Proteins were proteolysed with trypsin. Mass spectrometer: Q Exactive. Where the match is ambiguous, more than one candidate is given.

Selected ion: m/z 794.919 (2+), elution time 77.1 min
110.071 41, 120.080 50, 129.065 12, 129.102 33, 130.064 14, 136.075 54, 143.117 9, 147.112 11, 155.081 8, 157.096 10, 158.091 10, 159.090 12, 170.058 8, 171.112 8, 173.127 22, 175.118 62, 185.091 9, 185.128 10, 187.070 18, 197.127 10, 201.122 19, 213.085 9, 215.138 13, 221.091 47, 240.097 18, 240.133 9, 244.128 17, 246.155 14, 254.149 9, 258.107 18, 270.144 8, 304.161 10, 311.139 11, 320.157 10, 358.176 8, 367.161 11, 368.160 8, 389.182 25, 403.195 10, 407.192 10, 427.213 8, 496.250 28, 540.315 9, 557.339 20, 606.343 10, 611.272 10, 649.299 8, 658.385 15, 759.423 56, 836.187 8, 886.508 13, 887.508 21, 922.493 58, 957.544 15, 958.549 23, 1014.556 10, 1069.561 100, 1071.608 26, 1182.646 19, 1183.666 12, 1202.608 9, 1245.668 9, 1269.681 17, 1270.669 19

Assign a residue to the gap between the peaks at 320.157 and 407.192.
The step is 87.035; serine (S) has residue mass 87.032 and matches it.

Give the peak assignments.
175.118 y(1) +R | 557.339 y(5) | 658.385 y(6) +T | 759.423 y(7) +T | 922.493 y(8) +Y | 1069.561 y(9) +F | 1182.646 y(10) +I | 1269.681 y(11) +S | 221.091 b(2) +YG | 320.157 b(3) +V | 407.192 b(4) +S | 158.091 y(1)-NH3 | 540.315 y(5)-NH3 | 389.182 b(4)-H2O | 129.102 GV-CO internal | 157.096 GV internal | 173.127 SI-CO internal | 185.128 AI internal | 201.122 SI internal | 244.128 GVS internal | 270.144 PTA internal | 311.139 FY internal | 120.080 imm. F | 136.075 imm. Y

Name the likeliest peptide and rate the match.
YGVSIFYTTPTAIR
Confidence: high
Not ruled out: none found